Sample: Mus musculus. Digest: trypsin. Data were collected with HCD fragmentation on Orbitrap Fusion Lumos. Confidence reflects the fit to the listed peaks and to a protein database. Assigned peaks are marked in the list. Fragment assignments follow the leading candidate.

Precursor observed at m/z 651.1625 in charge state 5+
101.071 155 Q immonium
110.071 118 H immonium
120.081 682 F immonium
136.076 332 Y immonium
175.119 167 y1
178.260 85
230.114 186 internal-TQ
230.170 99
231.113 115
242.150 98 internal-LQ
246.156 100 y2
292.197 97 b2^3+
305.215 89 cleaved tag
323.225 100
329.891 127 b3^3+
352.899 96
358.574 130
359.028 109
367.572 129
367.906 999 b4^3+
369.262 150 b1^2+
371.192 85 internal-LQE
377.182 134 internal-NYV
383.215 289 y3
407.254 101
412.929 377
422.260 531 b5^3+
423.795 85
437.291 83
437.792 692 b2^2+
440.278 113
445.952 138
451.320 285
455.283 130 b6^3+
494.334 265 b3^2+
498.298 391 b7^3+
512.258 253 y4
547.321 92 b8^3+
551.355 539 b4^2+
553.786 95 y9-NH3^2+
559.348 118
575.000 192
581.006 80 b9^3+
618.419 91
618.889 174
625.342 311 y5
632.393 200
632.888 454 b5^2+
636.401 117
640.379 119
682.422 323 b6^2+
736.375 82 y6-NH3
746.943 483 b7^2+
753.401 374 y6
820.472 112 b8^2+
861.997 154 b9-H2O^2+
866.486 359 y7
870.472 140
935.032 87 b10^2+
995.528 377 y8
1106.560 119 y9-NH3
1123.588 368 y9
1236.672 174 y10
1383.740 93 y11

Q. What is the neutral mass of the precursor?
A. That works out to 3250.776 Da: (m/z − 1.00728) × 5.

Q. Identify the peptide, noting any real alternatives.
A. (tmtpro)-K(tmtpro)HLNYVEFTQFLQELQLEHAR (confidence 99%)

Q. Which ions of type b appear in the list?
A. b1, b2, b3, b4, b5, b6, b7, b8, b9 and b10.